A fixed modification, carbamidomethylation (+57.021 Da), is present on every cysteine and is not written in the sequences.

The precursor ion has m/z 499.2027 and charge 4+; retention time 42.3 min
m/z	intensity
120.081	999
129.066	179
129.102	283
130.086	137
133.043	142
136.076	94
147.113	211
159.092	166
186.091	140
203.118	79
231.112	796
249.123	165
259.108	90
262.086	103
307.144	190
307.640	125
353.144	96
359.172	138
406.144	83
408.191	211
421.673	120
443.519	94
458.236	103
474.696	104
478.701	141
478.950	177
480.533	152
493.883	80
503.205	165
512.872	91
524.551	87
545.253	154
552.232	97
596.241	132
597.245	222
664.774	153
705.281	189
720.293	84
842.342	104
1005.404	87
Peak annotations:
| m/z | ion |
|---|---|
| 147.11 | y1 +K |
| 307.14 | y2 +C |
| 408.19 | y3 +T |
| 545.25 | y4 +H |
| 705.28 | y5 +C |
| 353.14 | y5(2+) |
| 842.34 | y6 +H |
| 421.67 | y6(2+) |
| 1005.40 | y7 +Y |
| 503.21 | y7(2+) |
| 596.24 | y8(2+) +W |
| 664.77 | y9(2+) +H |
| 443.52 | y9(3+) |
| 129.10 | y1-H2O |
| 130.09 | y1-NH3 |
| 720.29 | y10-NH3(2+) |
| 259.11 | b2-H2O |
| 406.14 | b3-H2O |
| 249.12 | a2 |
| 262.09 | int(M(+15.99)N) |
| 120.08 | immonium F |
| 133.04 | immonium C(cam) |
| 136.08 | immonium Y |
| 159.09 | immonium W |
What it could be:
1) EFM(+15.99)NQHWYHCHTCK 99%
Modified residues: oxidation on M3
Molecular formula: C86H116N26O24S3
Calculated monoisotopic mass: 1992.7818 Da
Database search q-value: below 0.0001
Protein match: Protein purity of essence (LOC113494523, A0A7E5VK81)
Taxon: Trichoplusia ni
Order taken from the database: E1-Q5

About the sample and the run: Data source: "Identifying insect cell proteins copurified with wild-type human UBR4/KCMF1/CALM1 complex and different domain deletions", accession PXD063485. Sample species: Trichoplusia ni. Recorded for this sample: strain: High Five cells; material: purified recombinant human UBR4/KCMF1/CALM1 complex with copurified insect proteins; extract: HisTrap affinity and size-exclusion purification. The digesting enzyme was trypsin. Data were collected with HCD fragmentation on Orbitrap Exploris 480.